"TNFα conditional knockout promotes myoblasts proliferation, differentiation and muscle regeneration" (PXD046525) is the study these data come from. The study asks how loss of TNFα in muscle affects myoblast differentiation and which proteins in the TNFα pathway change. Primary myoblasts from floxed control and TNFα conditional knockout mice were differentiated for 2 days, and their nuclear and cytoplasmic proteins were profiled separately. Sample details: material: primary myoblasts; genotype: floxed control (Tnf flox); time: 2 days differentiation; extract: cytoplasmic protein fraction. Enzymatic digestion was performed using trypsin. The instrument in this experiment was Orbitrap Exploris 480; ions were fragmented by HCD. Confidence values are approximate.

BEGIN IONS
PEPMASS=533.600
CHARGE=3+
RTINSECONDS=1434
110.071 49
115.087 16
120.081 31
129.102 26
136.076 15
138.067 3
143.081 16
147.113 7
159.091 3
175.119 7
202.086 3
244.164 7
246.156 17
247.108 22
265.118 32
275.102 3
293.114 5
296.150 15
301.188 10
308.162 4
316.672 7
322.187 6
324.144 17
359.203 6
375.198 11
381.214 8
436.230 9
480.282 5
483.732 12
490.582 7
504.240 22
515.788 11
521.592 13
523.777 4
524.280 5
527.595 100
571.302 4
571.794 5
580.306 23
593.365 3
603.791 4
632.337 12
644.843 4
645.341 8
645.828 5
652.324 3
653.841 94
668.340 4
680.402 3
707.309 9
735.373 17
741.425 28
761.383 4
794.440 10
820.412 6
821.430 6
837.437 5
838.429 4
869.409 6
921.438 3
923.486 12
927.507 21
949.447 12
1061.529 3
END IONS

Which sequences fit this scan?
EYFERLEKEEAR (prob. 0.99)

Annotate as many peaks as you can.
immonium F at 120.081; immonium Y at 136.076; y1+ at 175.119; y2+ at 246.156; a2+ at 265.118; b2-H2O+ at 275.102; b2+ at 293.114; y5-NH3++ at 308.162; y5++ at 316.672; y3+ at 375.198; y10+++ at 436.230; y11+++ at 490.582; y4+ at 504.240; y8++ at 515.788; prec-H2O+++ at 527.595; y9-H2O++ at 571.302; y9-NH3++ at 571.794; y9++ at 580.306; b9-H2O++ at 603.791; y5+ at 632.337; y10-H2O++ at 644.843; y10++ at 653.841; b5-H2O+ at 707.309; y11++ at 735.373; y6+ at 761.383; b7-H2O+ at 949.447